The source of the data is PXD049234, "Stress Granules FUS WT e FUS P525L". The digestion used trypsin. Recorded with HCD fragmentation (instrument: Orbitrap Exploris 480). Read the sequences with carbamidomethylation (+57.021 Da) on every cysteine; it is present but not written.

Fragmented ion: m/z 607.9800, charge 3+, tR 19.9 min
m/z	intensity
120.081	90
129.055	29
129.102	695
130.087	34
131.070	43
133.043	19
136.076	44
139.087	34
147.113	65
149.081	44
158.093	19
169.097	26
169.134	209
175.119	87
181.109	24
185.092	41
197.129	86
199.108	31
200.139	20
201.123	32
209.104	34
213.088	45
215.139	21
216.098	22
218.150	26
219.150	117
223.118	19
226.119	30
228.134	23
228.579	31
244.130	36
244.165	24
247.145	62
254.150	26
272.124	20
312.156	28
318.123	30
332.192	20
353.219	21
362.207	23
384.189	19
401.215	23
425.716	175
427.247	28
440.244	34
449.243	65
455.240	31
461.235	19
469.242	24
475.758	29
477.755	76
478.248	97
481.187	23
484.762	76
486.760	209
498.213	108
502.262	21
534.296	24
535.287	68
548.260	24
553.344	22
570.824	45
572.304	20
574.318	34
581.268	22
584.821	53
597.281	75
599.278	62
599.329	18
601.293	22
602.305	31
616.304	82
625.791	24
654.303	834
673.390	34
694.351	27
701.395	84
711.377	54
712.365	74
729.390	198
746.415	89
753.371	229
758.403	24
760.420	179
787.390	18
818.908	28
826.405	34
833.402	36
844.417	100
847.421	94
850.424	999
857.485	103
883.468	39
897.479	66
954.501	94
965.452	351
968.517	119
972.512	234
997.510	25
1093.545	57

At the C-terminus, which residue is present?
Arginine (R)

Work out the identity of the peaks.
133.04 = imm. C(cam); 136.08 = imm. Y; 158.09 = y_1-NH3; 169.10 = b_2-NH3; 169.13 = int PV-CO; 175.12 = y_1; 185.09 = int DP-CO; 197.13 = int PV; 200.14 = int NL-CO; 213.09 = int DP; 216.10 = int SQ; 228.13 = int NL; 244.13 = int KD; 254.15 = int PVG; 312.16 = int DPV; 318.12 = y_2-NH3; 353.22 = int PVGV; 384.19 = b_4-NH3; 401.22 = b_4; 425.72 = y_7^2; 477.76 = b_9-H2O^2; 478.25 = b_9-NH3^2; 481.19 = y_3-NH3; 486.76 = b_9^2; 498.21 = y_3; 502.26 = b_5; 535.29 = b_10^2; 584.82 = b_11^2; 597.28 = y_4; 599.28 = b_6-NH3; 602.31 = precursor-NH3^3; 616.30 = b_6; 654.30 = y_5; 701.40 = a_7; 712.37 = b_7-NH3; 729.39 = b_7; 753.37 = y_6; 818.91 = y_14^2; 833.40 = y_7-NH3; 847.42 = y_15^2; 850.42 = y_7; 857.49 = b_8; 954.50 = b_9-H2O; 965.45 = y_8; 972.51 = b_9; 1093.55 = y_9

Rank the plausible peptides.
  KGSQTNLKDPVGVYCR | 0.99

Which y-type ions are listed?
y1, y3, y4, y5, y6, y7, y8, y9, y14 and y15.

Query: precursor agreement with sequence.
Calculated m/z: 607.9807; error: -1.2 ppm.

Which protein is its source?
Kinesin-like protein KIF23 (KIF23, Q02241), residues 16 to 31.

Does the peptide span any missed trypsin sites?
2, C-terminal to K1 and K8.